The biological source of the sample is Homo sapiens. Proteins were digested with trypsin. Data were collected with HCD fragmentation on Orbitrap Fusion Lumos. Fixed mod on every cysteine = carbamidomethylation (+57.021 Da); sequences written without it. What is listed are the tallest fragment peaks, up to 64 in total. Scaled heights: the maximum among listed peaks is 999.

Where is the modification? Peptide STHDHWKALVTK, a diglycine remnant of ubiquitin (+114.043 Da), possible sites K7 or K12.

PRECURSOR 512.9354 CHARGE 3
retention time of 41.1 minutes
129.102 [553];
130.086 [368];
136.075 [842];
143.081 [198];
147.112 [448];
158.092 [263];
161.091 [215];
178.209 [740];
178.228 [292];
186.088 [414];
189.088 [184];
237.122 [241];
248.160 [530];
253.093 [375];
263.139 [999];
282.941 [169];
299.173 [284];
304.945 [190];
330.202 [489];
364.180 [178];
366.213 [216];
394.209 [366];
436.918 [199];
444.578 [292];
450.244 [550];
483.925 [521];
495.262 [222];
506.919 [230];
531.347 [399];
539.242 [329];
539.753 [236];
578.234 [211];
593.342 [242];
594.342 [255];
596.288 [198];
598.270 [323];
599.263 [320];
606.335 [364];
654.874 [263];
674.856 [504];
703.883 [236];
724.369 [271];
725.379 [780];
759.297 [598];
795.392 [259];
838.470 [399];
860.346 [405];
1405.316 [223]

K7 accounts for y1 at 147.112, y2 at 248.160 and y5 at 531.347, which K12 cannot do. The position is K7, as in STHDHWK[+114.0429]ALVTK.

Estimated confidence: 99%
What each peak is:
129.102  y1-H2O
130.086  y1-NH3
147.112  y1
161.091  a2
189.088  b2
248.160  y2
330.202  y3-NH3
450.244  y10+++
483.925  y11+++
531.347  y5
539.242  b8++
578.234  b5
606.335  y9++
674.856  y10++
725.379  y11++